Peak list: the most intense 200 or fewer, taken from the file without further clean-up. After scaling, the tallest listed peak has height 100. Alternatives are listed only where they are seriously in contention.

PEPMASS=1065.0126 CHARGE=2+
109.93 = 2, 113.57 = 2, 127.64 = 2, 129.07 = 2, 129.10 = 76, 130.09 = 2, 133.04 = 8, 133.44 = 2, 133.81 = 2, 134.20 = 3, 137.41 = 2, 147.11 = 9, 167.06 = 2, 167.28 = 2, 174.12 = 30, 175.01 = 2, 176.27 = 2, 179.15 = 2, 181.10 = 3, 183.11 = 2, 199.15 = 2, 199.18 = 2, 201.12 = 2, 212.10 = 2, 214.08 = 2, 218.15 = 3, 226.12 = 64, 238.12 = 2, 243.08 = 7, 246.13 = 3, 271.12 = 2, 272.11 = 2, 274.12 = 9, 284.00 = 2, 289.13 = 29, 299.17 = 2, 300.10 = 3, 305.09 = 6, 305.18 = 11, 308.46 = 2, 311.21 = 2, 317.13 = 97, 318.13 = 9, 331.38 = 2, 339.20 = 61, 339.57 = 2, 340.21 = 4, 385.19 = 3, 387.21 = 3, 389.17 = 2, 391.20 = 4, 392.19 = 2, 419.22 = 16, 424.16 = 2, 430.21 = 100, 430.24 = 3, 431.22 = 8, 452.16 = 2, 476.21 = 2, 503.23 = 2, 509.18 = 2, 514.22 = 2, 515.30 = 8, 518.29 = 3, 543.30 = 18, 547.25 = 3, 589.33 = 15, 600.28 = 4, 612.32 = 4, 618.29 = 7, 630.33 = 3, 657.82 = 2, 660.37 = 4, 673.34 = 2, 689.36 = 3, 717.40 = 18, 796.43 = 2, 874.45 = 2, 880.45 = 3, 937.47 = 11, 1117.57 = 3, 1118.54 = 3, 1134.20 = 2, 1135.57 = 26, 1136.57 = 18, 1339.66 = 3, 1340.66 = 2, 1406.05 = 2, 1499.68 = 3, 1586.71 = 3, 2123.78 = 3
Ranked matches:
1. [Carbamidomethyl]-VC[Carbamidomethyl]LISC[Carbamidomethyl]GFPTGYGAAVNSAK - 90%
Formula: C92H145N25O29S2; Calculated monoisotopic mass: 2128.0081 Da; Precursor mass error: +1.2 ppm; Share of listed intensity explained: 64%; Cleavages seen: 16 of 19; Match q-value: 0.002; From protein: Alcohol dehydrogenase 6A (class V) (Adh6a, E9Q5Z6)
Peaks accounted for: [(129.07, "GA internal"), (129.10, "a1"), (130.09, "y1-NH3"), (133.04, "imm C(cam)"), (147.11, "y1"), (201.12, "y2-NH3"), (218.15, "y2"), (246.13, "C[Carbamidomethyl]L-CO internal"), (274.12, "C[Carbamidomethyl]L internal"), (289.13, "a2"), (299.17, "GAAV internal"), (305.09, "SC[Carbamidomethyl]G internal"), (305.18, "y3"), (317.13, "b2"), (318.13, "b2 isotope"), (387.21, "C[Carbamidomethyl]LI internal"), (419.22, "y4"), (430.21, "b3"), (431.22, "b3 isotope"), (452.16, "SC[Carbamidomethyl]GF internal"), (476.21, "PTGYG internal"), (515.30, "a4"), (518.29, "y5"), (543.30, "b4"), (547.25, "PTGYGA internal"), (589.33, "y6"), (612.32, "b5-H2O"), (630.33, "b5"), (660.37, "y7"), (717.40, "y8"), (880.45, "y9"), (937.47, "y10"), (1117.57, "y12-H2O"), (1118.54, "y12-NH3"), (1135.57, "y12"), (1339.66, "y14"), (1340.66, "y14 isotope"), (1499.68, "y15")]

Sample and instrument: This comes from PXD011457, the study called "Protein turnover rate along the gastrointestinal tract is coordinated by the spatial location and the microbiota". This one is from Mus musculus. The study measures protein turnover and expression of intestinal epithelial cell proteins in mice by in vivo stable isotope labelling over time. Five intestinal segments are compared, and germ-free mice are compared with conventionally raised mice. Experimental condition: fraction: SAX fraction pH 11. Enzyme used for proteolysis: trypsin. Fragmentation was carried out by HCD.